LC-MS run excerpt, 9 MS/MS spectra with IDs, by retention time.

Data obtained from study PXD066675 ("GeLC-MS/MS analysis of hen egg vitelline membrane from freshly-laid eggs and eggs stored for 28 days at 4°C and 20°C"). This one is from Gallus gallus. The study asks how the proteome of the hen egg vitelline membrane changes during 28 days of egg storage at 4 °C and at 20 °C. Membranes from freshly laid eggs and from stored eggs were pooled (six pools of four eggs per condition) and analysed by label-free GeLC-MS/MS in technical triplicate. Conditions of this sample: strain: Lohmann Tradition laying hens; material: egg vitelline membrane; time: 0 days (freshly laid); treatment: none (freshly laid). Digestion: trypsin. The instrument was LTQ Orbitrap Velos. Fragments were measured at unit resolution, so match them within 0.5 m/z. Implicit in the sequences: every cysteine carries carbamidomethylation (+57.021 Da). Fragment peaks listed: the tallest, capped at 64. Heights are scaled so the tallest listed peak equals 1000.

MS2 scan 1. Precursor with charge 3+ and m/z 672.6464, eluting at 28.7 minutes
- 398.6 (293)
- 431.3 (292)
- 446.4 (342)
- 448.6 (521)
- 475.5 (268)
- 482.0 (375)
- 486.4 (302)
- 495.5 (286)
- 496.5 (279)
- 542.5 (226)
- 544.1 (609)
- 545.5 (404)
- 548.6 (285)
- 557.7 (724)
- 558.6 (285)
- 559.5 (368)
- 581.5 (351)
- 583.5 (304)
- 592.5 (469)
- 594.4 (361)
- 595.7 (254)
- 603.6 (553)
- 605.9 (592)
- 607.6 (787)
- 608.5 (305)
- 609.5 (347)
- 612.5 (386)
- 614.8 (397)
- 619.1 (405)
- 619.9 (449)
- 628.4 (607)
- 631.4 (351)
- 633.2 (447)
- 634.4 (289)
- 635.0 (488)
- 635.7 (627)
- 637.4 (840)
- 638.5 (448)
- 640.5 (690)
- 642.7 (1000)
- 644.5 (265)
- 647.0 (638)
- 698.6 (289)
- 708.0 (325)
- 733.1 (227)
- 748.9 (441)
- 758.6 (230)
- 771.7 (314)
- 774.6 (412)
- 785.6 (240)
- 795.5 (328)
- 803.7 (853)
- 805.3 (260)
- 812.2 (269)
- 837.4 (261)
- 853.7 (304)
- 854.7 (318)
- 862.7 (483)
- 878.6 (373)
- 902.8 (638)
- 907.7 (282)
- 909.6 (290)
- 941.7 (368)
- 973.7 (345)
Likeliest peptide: HNGHYGETM[+15.9949]AVSLQVDGGK
Match probability: 99%
Mods: oxidation on M9 | Calculated mass: 2014.9167 Da | Explained intensity: 25% | Cleavages seen: 10 of 18 | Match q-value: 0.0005 | Species: Gallus gallus | Measured neutral mass: 2014.917 Da
Fragment assignments: 803.7 is y8 | 607.6 is b11++ | 902.8 is y9 | 603.6 is y6 | 878.6 is b16++ | 609.5 is b5 | 973.7 is y10 | 446.4 is b4 | 795.5 is b7 | 854.7 is y16++ | 771.7 is b14++ | 398.6 is b7++ | 698.6 is y7-H2O or b13-H2O++ | 812.2 is b15-H2O++ | 475.5 is y5 | 785.6 is y8-H2O

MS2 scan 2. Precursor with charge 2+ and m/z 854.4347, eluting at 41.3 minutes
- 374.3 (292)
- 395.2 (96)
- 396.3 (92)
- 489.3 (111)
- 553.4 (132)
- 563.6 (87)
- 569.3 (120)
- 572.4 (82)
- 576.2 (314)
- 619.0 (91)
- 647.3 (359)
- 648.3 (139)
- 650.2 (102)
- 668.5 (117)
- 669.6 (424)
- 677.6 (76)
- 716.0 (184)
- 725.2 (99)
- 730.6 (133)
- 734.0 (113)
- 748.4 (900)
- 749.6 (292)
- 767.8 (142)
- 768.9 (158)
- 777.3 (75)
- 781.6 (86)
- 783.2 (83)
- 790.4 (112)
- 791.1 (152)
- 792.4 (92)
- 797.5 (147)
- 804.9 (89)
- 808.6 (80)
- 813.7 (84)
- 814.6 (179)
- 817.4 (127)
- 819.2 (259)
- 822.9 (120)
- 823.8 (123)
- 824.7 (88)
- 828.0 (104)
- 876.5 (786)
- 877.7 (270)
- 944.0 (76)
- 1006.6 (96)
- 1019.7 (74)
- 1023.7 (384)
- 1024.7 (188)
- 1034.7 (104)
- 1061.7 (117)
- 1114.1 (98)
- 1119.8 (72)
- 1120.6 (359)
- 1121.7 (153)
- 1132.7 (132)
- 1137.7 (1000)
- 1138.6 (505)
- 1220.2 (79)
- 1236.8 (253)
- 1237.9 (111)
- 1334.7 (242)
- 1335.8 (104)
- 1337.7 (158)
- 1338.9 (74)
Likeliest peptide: AGLETVNFKTASDQAR
Match probability: 99%
Mods: none | Calculated mass: 1706.8588 Da | Explained intensity: 68% | Cleavages seen: 12 of 15 | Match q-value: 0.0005 | Species: Gallus gallus | Measured neutral mass: 1706.855 Da
Fragment assignments: 1137.7 is y10 | 748.4 is y7 | 876.5 is y8 | 1138.6 is y10 M+1 | 669.6 is y12++ | 1023.7 is y9 | 647.3 is y6 | 1120.6 is y10-NH3 | 576.2 is y5 | 749.6 is y7 M+1 | 374.3 is y3 | 819.2 is y15++ | 1236.8 is y11 | 1334.7 is b13 | 1024.7 is y9 M+1 | 1337.7 is y12 | 1121.7 is y10-NH3 M+1 | 648.3 is y6 M+1 | 553.4 is b6-H2O | 1132.7 is b11 | 569.3 is y10++ | 1061.7 is b10 | 734.0 is y13++ | 489.3 is y4 | 1237.9 is y11 M+1 | 1335.8 is b13 M+1 | 1006.6 is y9-NH3 | 619.0 is y11++ | 1119.8 is y10-H2O

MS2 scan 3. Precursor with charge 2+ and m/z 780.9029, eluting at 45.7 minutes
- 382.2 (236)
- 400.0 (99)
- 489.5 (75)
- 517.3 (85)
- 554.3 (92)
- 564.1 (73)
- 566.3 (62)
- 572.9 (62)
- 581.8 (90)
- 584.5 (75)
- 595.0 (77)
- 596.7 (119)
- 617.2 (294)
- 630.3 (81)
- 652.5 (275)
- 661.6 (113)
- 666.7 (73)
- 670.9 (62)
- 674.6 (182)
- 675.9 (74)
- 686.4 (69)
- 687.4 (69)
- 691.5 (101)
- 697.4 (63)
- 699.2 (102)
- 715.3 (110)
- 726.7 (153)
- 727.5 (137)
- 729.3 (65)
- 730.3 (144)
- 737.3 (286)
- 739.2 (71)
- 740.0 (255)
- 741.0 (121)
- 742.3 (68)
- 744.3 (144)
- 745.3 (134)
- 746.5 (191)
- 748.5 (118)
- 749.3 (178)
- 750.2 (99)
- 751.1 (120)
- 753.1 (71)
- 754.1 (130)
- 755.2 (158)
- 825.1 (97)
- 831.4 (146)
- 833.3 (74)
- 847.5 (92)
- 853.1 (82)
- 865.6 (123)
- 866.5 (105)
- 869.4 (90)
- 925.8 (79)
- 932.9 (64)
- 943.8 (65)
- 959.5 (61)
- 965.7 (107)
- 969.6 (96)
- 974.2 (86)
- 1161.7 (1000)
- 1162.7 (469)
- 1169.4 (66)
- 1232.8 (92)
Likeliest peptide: SPGSAPVTVIYNNNK
Match probability: 95%
Mods: none | Calculated mass: 1559.7944 Da | Explained intensity: 32% | Cleavages seen: 6 of 14 | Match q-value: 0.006 | Species: Gallus gallus | Measured neutral mass: 1559.791 Da
Fragment assignments: 1161.7 is y10 | 1162.7 is y10 M+1 | 617.2 is y11++ | 652.5 is y5 | 382.2 is b5-H2O | 748.5 is y6-NH3 | 965.7 is y8 | 1232.8 is y11 | 489.5 is y4 | 697.4 is b8

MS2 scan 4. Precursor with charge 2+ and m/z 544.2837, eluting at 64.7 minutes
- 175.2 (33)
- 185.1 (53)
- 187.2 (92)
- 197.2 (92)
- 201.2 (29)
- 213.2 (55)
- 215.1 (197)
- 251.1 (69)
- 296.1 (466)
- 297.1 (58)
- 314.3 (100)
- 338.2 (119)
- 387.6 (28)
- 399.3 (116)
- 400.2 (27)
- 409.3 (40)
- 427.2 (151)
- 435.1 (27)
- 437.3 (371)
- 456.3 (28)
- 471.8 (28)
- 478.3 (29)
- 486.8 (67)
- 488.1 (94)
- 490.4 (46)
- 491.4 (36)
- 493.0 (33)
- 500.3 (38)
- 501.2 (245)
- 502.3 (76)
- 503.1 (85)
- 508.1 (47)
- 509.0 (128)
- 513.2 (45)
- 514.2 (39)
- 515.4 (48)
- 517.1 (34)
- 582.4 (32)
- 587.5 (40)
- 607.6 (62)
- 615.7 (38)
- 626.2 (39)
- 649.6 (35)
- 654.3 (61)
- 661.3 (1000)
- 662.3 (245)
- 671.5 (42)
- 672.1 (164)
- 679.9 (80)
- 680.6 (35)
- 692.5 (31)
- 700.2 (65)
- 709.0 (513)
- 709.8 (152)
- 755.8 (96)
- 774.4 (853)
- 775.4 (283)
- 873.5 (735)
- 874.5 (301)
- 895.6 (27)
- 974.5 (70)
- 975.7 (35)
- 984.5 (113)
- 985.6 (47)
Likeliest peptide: LTVLCYYR
Match probability: 99%
Mods: only the fixed ones | Calculated mass: 1086.5532 Da | Explained intensity: 68% | Cleavages seen: 7 of 7 | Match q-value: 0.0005 | Species: Gallus gallus | Measured neutral mass: 1086.553 Da
Fragment assignments: 661.3 is y4 | 774.4 is y5 | 873.5 is y6 | 296.1 is b3-H2O | 437.3 is y6++ | 874.5 is y6 M+1 | 775.4 is y5 M+1 | 501.2 is y3 | 662.3 is y4 M+1 | 215.1 is b2 | 427.2 is b4 | 338.2 is y2 | 399.3 is a4 | 314.3 is b3 | 488.1 is y7++ | 197.2 is b2-H2O | 187.2 is a2 | 502.3 is y3 M+1 | 974.5 is y7 | 409.3 is b4-H2O | 587.5 is b5 | 975.7 is y7 M+1 | 175.2 is y1

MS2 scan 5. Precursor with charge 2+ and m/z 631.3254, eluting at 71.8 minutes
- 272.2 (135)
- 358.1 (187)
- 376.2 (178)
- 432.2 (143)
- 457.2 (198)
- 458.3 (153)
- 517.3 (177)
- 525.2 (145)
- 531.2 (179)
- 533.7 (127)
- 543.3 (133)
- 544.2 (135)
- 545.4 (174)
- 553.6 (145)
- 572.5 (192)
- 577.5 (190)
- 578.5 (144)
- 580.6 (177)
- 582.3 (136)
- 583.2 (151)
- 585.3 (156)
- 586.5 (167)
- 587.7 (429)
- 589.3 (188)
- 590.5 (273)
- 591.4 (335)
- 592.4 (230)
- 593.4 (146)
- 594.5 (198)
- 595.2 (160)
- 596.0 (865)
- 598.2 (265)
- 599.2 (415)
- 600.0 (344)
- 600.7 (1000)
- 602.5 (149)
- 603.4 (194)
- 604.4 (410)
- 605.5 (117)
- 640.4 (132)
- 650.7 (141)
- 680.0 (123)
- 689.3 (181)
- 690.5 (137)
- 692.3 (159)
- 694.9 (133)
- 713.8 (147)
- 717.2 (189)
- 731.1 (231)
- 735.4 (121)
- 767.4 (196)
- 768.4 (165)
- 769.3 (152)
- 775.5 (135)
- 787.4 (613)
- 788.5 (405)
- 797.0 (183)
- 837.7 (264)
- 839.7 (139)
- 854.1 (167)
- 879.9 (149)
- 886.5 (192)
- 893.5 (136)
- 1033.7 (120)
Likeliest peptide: EVFVTDLDAPR
Match probability: 90%
Mods: none | Calculated mass: 1260.6350 Da | Explained intensity: 16% | Cleavages seen: 4 of 10 | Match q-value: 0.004 | Measured neutral mass: 1260.636 Da
Fragment assignments: 787.4 is y7 | 788.5 is y7 M+1 | 457.2 is b4-H2O | 886.5 is y8 | 358.1 is b3-H2O | 376.2 is b3 | 517.3 is y9++ | 272.2 is y2 | 1033.7 is y9

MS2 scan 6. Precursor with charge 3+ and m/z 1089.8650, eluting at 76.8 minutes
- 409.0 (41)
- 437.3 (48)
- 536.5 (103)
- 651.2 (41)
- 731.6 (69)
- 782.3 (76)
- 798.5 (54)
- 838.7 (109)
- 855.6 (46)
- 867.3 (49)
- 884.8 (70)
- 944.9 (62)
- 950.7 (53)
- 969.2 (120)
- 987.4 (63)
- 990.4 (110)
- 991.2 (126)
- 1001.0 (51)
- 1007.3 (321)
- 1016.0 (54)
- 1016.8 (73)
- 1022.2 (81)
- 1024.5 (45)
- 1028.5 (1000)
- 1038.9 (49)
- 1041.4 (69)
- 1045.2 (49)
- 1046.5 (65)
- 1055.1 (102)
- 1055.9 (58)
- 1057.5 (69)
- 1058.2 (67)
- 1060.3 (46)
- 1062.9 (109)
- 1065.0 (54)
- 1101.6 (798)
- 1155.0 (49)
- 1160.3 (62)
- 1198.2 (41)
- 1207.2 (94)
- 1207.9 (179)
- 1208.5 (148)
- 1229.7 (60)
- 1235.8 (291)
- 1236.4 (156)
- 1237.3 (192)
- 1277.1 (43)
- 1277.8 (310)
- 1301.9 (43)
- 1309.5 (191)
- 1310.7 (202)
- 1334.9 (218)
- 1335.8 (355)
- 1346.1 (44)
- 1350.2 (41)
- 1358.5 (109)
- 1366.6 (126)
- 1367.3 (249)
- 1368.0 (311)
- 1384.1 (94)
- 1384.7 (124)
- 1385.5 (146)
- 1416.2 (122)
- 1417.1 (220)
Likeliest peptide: ADLHVDM[+15.9949]GPDGNLQLLTSACRPTVQAQSTR
Match probability: 90%
Mods: oxidation on M7 | Calculated mass: 3266.5772 Da | Explained intensity: 18% | Cleavages seen: 10 of 29 | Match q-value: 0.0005 | Measured neutral mass: 3266.573 Da
Fragment assignments: 1235.8 is y23++ | 1309.5 is y24++ | 1366.6 is y25++ | 1416.2 is y26++ | 969.2 is b27+++ | 990.4 is y27+++ | 1062.9 is b20++ | 838.7 is y15++ | 536.5 is b5 | 1207.2 is y22++ | 987.4 is y9 | 798.5 is b7 | 437.3 is b4 | 651.2 is b6

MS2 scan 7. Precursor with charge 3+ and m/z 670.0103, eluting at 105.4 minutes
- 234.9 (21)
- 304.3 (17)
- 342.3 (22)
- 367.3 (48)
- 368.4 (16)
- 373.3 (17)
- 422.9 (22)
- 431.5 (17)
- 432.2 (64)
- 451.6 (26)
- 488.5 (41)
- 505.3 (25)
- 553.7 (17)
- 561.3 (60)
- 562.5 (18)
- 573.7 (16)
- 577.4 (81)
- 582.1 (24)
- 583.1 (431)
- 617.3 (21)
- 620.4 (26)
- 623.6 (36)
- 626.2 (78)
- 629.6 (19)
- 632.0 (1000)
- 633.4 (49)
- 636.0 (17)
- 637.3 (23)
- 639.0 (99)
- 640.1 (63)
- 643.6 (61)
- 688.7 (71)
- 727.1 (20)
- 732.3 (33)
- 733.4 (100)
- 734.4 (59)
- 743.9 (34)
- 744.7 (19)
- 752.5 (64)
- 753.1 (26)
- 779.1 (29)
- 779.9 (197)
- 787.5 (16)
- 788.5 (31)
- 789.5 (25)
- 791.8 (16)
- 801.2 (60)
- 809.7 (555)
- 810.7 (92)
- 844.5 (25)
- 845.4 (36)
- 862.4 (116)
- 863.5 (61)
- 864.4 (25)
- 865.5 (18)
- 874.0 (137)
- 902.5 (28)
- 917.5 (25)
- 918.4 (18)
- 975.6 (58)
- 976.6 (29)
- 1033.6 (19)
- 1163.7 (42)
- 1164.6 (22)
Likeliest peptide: DFKNQVLGMLETAEKER
Match probability: 99%
Mods: none | Calculated mass: 2007.0095 Da | Explained intensity: 60% | Cleavages seen: 13 of 16 | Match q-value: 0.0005 | Species: Gallus gallus | Measured neutral mass: 2007.009 Da
Fragment assignments: 632.0 is y16+++ | 809.7 is y14++ | 779.9 is b14-H2O++ | 862.4 is y7 | 733.4 is y6 | 639.0 is y11++ | 432.2 is y3 | 752.5 is y13++ | 863.5 is y7 M+1 | 561.3 is y4 | 734.4 is y6 M+1 | 975.6 is y8 | 633.4 is b5 | 1163.7 is y10 | 488.5 is y8++ | 732.3 is b6 | 976.6 is y8 M+1 | 902.5 is b8 | 505.3 is b4 | 917.5 is b16++ | 1164.6 is y10 M+1 | 1033.6 is b9

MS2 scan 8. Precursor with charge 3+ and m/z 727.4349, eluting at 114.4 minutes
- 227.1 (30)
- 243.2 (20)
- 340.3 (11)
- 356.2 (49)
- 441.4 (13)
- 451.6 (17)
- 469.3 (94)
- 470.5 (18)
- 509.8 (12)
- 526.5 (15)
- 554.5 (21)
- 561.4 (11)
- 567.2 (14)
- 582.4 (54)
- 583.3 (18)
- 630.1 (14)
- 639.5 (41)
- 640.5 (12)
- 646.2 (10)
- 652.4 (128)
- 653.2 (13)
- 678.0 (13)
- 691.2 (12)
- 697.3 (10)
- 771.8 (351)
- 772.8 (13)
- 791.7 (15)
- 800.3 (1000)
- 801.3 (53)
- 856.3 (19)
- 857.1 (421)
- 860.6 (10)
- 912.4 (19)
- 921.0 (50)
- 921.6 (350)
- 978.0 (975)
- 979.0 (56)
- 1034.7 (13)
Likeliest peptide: IIIELGPSVIIVEKDSISVR
Match probability: 90%
Mods: none | Calculated mass: 2179.2828 Da | Explained intensity: 70% | Cleavages seen: 5 of 19 | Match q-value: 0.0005 | Measured neutral mass: 2179.283 Da
Fragment assignments: 800.3 is y15++ | 978.0 is y18++ | 771.8 is y14++ | 652.4 is y18+++ | 469.3 is b4 | 582.4 is b5 | 921.0 is y17++ | 639.5 is b6 | 227.1 is b2 | 554.5 is a5 | 583.3 is b5 M+1 | 470.5 is b4 M+1 | 640.5 is b6 M+1

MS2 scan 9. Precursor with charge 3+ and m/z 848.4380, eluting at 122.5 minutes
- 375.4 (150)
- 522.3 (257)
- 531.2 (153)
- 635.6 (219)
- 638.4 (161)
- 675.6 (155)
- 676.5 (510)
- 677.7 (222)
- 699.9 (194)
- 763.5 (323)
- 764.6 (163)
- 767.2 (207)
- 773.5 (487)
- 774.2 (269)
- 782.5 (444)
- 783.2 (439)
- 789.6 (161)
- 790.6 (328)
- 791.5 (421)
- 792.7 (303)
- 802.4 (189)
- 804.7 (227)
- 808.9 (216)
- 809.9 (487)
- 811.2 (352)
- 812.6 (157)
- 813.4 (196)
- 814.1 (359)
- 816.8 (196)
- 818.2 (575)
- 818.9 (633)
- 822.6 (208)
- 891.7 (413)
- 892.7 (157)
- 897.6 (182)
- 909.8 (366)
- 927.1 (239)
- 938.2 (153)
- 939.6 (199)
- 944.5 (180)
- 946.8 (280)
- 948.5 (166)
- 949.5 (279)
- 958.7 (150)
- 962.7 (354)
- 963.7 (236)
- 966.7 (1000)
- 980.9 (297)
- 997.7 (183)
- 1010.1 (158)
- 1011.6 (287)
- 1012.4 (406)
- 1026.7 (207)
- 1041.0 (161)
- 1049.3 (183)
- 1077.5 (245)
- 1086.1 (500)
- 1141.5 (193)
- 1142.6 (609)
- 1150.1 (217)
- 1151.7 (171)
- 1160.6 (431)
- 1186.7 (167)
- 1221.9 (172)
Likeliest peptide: FVSISDLFAPTDLGTESQIFISR
Match probability: 90%
Mods: none | Calculated mass: 2542.2955 Da | Explained intensity: 16% | Cleavages seen: 7 of 22 | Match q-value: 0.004 | Measured neutral mass: 2542.292 Da
Fragment assignments: 818.2 is y15++ | 782.5 is y14++ | 909.8 is b8 | 763.5 is y6 | 980.9 is b9 | 635.6 is y5 | 1049.3 is y19++ | 948.5 is y17++ | 764.6 is y6 M+1 | 375.4 is y3